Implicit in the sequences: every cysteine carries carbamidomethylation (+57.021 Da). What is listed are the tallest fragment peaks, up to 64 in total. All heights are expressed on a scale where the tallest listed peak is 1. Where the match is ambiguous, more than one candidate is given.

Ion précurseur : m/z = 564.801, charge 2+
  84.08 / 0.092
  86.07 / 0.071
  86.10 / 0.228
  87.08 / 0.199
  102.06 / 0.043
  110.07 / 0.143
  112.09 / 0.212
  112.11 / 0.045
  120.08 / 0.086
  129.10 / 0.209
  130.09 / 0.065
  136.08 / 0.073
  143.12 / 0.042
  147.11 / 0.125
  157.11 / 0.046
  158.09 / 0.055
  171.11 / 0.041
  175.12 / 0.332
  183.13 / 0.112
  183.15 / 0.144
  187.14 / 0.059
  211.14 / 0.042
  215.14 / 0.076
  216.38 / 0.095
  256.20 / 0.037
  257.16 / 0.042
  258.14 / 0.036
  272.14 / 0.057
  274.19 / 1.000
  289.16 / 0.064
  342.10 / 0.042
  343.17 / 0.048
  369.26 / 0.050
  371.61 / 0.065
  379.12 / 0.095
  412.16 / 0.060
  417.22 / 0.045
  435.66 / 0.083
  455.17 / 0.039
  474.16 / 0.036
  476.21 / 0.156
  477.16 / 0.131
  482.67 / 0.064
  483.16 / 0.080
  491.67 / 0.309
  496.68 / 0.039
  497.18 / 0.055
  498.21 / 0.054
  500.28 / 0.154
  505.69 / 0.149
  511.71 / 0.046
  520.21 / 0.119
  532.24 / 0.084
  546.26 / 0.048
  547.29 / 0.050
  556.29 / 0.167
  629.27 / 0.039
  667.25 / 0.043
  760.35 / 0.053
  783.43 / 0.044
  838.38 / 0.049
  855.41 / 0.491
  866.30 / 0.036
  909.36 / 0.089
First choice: RLVPNCDVR - fairly confident, 90%
Formula: C46H81N17O14S | Calculated monoisotopic mass: 1127.5870 Da | Matched intensity: 38% | Bond coverage: 3 of 8 | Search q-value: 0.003 | Taxon: Mus musculus
Matched peaks: 86.10 = immonium L/I, 112.09 = immonium R-NH3, 157.11 = y1-H2O, 158.09 = y1-NH3, 175.12 = y1, 257.16 = y2-NH3, 274.19 = y2, 369.26 = b3, 556.29 = p-NH3²⁺, 760.35 = y6, 855.41 = b7

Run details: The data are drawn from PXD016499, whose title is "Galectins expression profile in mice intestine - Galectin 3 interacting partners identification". The sample comes from Mus musculus. Recorded for this sample: strain: C57BL/6; material: jejunum enterocytes. Enzymatic digestion was performed using trypsin. Fragmentation used: HCD.